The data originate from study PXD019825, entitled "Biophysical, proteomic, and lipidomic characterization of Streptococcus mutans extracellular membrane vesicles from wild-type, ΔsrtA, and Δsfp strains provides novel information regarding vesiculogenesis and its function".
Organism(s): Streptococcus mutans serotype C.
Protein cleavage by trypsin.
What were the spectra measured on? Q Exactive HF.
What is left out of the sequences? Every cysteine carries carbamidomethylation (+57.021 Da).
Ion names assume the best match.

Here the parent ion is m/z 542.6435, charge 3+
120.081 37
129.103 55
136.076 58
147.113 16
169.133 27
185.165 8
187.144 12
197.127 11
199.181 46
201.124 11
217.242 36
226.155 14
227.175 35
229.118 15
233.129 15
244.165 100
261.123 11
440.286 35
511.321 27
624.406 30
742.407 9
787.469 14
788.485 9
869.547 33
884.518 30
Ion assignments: 129.103 -> y1-H2O | 136.076 -> imm. Y | 147.113 -> y1 | 169.133 -> PV-CO internal | 197.127 -> PV internal | 199.181 -> a2 | 201.124 -> VE-CO internal | 226.155 -> y2-H2O | 227.175 -> b2 | 229.118 -> VE internal | 233.129 -> PY-CO internal | 244.165 -> y2 | 261.123 -> PY internal | 440.286 -> y4 | 511.321 -> y5 | 624.406 -> y6 | 787.469 -> y7 | 884.518 -> y8
Best match: ILVETDAPYLAPVPK
How sure: 99%
PTMs: none | Monoisotopic mass: 1624.9076 Da | Precursor mass error: +0.7 ppm | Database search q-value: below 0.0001 | Protein's organism: Streptococcus mutans | Observed mass: 1624.909 Da | Stretches of unproven order: V3-A7, P12-V13